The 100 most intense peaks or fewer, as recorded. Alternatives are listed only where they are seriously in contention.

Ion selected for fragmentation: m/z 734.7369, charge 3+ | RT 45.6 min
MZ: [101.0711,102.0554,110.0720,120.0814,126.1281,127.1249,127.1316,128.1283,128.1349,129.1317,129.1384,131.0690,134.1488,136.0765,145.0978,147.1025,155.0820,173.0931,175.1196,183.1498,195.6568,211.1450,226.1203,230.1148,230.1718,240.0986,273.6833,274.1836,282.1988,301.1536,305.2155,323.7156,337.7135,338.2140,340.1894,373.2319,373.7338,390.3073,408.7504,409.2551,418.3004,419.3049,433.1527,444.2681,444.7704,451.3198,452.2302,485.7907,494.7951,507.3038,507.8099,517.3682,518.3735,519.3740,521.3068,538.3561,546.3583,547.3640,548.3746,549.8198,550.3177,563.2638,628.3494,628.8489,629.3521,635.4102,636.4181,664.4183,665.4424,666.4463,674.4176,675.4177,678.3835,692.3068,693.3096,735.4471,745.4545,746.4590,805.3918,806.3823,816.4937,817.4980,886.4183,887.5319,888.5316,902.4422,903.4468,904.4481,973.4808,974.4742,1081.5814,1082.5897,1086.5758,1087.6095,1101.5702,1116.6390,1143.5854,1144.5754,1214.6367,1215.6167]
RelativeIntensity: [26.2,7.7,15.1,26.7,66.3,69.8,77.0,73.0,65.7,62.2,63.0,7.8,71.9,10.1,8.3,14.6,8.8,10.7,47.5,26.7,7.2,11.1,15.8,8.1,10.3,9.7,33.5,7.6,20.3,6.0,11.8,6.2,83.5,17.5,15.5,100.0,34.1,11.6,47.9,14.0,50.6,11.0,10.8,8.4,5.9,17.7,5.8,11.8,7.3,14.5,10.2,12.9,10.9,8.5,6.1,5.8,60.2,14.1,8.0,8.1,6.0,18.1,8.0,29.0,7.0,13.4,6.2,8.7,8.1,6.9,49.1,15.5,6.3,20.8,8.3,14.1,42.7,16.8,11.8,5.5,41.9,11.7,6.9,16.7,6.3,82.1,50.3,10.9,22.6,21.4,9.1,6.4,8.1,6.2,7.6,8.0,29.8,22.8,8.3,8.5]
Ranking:
1. (tmtpro)-IQQAAATAGLAPIELC(cam)DR (99%)
Modified residues: a TMTpro tag on the N-terminus and carbamidomethylation on C16
Elemental formula: C88[13C]7H161N25[15N]2O30S
Mass error: +4.1 ppm
Share of listed intensity explained: 59%
Bonds covered: 15 of 17
Species: Mus musculus
Observed mass: 2201.189 Da
Order not fixed by the main ion series: L15-D17
Ions assigned: {"101.0711": "Imm-Q", "102.0554": "Imm-E", "126.1281": "reporter ion", "127.1249": "reporter ion", "127.1316": "reporter ion", "128.1283": "reporter ion", "128.1349": "reporter ion", "129.1317": "reporter ion", "129.1384": "reporter ion", "134.1488": "reporter ion", "175.1196": "y1", "230.1148": "int TAG", "301.1536": "int ATAG", "305.2155": "intact tag", "340.1894": "int PIE", "390.3073": "a1", "418.3004": "b1", "419.3049": "b1 isotope", "433.1527": "y3-NH3", "546.3583": "b2", "547.3640": "b2 isotope", "563.2638": "y4", "674.4176": "b3", "675.4177": "b3 isotope", "692.3068": "y5", "693.3096": "y5 isotope", "745.4545": "b4", "746.4590": "b4 isotope", "805.3918": "y6", "816.4937": "b5", "817.4980": "b5 isotope", "887.5319": "b6", "888.5316": "b6 isotope", "902.4422": "y7", "903.4468": "y7 isotope", "904.4481": "y7 2nd isotope", "973.4808": "y8", "1086.5758": "y9", "1116.6390": "b9", "1143.5854": "y10", "1214.6367": "y11"}

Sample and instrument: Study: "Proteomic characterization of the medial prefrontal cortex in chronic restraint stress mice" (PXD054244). The biological source of the sample is Mus musculus. Recorded for this sample: material: medial prefrontal cortex. Digestion of the proteins employed trypsin. Instrument = Orbitrap Fusion Lumos.